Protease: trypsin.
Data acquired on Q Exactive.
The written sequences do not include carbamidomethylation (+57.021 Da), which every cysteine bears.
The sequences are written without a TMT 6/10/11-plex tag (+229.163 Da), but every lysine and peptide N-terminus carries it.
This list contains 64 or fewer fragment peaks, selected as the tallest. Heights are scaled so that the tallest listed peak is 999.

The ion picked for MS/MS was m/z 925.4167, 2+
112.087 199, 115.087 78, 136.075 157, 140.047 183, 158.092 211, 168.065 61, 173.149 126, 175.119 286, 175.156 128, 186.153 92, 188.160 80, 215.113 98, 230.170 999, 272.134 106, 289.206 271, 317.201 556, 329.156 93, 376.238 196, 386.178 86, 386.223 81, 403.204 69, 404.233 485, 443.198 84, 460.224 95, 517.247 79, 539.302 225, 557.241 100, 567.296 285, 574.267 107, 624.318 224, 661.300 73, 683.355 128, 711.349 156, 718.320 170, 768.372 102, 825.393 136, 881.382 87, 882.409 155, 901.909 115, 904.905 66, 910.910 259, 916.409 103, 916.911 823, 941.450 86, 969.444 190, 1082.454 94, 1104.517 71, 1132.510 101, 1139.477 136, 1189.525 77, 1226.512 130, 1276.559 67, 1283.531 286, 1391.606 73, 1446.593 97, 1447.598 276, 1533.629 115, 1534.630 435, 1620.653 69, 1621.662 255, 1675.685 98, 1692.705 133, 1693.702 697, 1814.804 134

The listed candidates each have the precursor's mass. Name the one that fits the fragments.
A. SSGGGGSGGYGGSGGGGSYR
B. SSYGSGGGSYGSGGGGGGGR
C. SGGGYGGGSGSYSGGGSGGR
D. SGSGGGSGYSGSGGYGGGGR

Best fit: B
b and y ions matched to peaks: 6 for A, 26 for B, 4 for C and 5 for D.

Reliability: 99%
Peak labels: 230.170 whole tag | 317.201 b(1) | 404.233 b(2) | 175.119 y(1) | 1283.531 y(17) | 567.296 b(3) | 289.206 a(1) | 539.302 a(3) | 624.318 b(4) | 158.092 y(1)-NH3 | 112.087 imm. R-NH3 | 376.238 a(2) | 969.444 b(9) | 718.320 y(10) | 136.075 imm. Y | 711.349 b(5) | 882.409 b(8) | 1139.477 y(15) | 825.393 b(7) | 1226.512 y(16) | 683.355 a(5) | 1533.629 y(19) | 574.267 y(8) | 272.134 y(3)-NH3 | 916.409 precursor-H2O 2+ | 768.372 b(6) | 1132.510 b(10) | 557.241 y(8)-NH3 | 215.113 y(2)-NH3 | 1446.593 y(18) | 460.224 y(6) | 1082.454 y(14) | 329.156 y(4)-NH3 | 881.382 y(11) | 941.450 a(9) | 386.178 y(5)-NH3 | 443.198 y(6)-NH3 | 386.223 b(2)-H2O | 517.247 y(7) | 1189.525 b(11) | 661.300 y(9) | 1104.517 a(10) | 403.204 y(5) | 1276.559 b(12)